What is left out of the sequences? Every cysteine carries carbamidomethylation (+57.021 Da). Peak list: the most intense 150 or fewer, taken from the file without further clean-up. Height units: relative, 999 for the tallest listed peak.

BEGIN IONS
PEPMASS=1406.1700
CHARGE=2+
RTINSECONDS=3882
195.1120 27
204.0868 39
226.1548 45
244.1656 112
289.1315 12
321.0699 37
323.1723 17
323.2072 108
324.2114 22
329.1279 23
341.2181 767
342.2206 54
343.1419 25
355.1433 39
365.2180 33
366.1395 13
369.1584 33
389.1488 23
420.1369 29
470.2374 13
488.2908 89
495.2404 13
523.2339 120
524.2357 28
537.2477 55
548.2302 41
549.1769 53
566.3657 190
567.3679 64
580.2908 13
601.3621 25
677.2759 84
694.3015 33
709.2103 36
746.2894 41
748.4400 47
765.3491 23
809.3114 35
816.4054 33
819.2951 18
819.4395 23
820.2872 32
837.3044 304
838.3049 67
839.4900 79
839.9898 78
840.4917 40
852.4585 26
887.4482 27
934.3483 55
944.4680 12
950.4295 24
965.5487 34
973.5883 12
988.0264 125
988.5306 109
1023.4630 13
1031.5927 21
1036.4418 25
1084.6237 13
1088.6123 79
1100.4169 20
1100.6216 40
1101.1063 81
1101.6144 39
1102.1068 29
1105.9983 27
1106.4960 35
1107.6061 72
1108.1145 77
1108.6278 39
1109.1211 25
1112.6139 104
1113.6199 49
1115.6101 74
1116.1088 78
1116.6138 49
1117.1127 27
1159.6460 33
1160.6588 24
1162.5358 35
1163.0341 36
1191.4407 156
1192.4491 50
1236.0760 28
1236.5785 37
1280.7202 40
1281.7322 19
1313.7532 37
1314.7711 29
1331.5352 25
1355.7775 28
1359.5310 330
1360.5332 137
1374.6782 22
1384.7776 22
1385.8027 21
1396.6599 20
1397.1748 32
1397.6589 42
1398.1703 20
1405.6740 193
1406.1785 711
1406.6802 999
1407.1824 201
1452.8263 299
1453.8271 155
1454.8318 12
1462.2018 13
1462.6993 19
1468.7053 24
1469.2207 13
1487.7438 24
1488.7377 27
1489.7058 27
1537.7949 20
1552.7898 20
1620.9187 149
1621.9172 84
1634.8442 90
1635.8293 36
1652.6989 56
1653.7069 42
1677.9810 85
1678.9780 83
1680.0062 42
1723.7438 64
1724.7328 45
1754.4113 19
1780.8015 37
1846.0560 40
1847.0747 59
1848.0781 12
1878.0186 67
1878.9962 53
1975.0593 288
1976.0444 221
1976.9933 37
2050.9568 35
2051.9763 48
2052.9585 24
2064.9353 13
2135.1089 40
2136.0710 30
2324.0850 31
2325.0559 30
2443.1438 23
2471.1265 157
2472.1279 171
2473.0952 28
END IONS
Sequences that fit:
  KCCVECPPCPAPPVAGPSVFLFPPK (high, 90%)
Formula: C127H195N31O33S4 | Bond coverage: 16 of 24 | Protein: Immunoglobulin heavy constant gamma 2 (IGHG2, P01859) | Protein positions: 101-125 | Species: Homo sapiens
Ions assigned: 195.1120: int. PP, 226.1548: y2-H2O, 244.1656: y2, 289.1315: b2, 321.0699: int. CC, 323.2072: y3-H2O, 324.2114: y3-H2O M+1, 329.1279: int. CPA, 341.2181: y3, 342.2206: y3 M+1, 355.1433: int. CPP, 365.2180: int. APPV, 389.1488: int. CVE, 420.1369: int. CCV, 488.2908: y4, 523.2339: int. PPCPA, 524.2357: int. PPCPA M+1, 548.2302: b4, 549.1769: int. CCVE, 601.3621: y5, 677.2759: b5, 748.4400: y6, 809.3114: a6, 819.2951: b6-H2O, 820.2872: b6-NH3, 837.3044: b6, 838.3049: b6 M+1, 934.3483: b7, 988.0264: y19²⁺, 988.5306: y19²⁺ M+1, 1023.4630: b19-H2O²⁺, 1031.5927: y9, 1088.6123: y10, 1105.9983: b20²⁺, 1106.4960: b20²⁺ M+1, 1159.6460: y11, 1160.6588: y11 M+1, 1162.5358: b21²⁺, 1163.0341: b21²⁺ M+1, 1191.4407: b9, 1192.4491: b9 M+1, 1236.0760: b22²⁺, 1236.5785: b22²⁺ M+1, 1331.5352: a11, 1355.7775: y13, 1359.5310: b11, 1360.5332: b11 M+1, 1397.6589: parent-NH3²⁺, 1398.1703: parent-NH3²⁺ M+1, 1406.1785: parent²⁺, 1406.6802: parent²⁺ M+1, 1407.1824: parent²⁺ M+2, 1452.8263: y14, 1453.8271: y14 M+1, 1454.8318: y14 M+2, 1620.9187: y16, 1621.9172: y16 M+1, 1652.6989: b14, 1653.7069: b14 M+1, 1723.7438: b15, 1724.7328: b15 M+1, 1878.0186: y18, 1975.0593: y19, 2135.1089: y20, 2324.0850: b21, 2443.1438: a22, 2471.1265: b22, 2472.1279: b22 M+1

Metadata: The sample derives from Homo sapiens. Conditions of this sample: material: serum antibodies; extract: desmoglein affinity column unbound fraction; method: LC-MS/MS, Q Exactive Plus. The digesting enzyme was trypsin. Spectra were acquired by HCD fragmentation.